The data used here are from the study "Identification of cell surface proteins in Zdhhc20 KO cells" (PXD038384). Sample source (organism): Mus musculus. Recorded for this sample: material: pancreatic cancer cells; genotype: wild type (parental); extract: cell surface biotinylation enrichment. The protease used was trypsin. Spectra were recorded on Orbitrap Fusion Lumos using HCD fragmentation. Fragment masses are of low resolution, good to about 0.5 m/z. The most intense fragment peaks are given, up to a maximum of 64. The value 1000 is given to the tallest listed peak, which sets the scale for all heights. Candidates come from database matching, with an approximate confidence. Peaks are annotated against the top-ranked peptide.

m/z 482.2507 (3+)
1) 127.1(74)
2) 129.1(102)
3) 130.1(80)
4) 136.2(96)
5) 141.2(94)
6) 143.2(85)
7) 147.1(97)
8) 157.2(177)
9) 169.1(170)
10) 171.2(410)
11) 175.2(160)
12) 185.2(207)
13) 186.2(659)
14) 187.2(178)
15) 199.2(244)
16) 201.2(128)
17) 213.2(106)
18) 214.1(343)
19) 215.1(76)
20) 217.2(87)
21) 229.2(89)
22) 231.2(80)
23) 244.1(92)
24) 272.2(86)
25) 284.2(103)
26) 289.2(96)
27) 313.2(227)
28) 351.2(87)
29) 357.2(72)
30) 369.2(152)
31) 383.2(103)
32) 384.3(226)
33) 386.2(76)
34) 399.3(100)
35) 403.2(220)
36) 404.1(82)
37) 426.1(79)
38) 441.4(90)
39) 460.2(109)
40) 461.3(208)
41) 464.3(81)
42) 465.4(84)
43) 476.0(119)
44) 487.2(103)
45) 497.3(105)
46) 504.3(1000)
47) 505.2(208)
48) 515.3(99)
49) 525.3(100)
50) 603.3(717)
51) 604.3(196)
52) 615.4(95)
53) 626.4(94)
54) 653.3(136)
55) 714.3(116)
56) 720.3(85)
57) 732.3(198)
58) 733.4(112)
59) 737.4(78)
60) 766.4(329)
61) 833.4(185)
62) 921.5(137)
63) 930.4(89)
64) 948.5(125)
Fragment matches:
mz,ion
175.2,y1 +R
289.2,y2 +N
403.2,y3 +N
504.3,y4 +T
603.3,y5 +V
732.3,y6 +E
833.4,y7 +T
948.5,y8 +D
214.1,b2 +NV
313.2,b3 +V
384.3,b4 +A
497.3,b5 +L
357.2,b7++ +DT
272.2,y2-NH3
386.2,y3-NH3
487.2,y4-NH3
186.2,a2
157.2,y1-H2O or b3++
404.1,y3 13C
505.2,y4 13C
604.3,y5 13C
733.4,y6 13C
Proposed peptide: NVVALDTEVTNNR (near certain)
Monoisotopic mass: 1443.7318 Da
Taxon: Mus musculus
Observed mass: 1443.730 Da
Residues the ladder does not order: N1-V2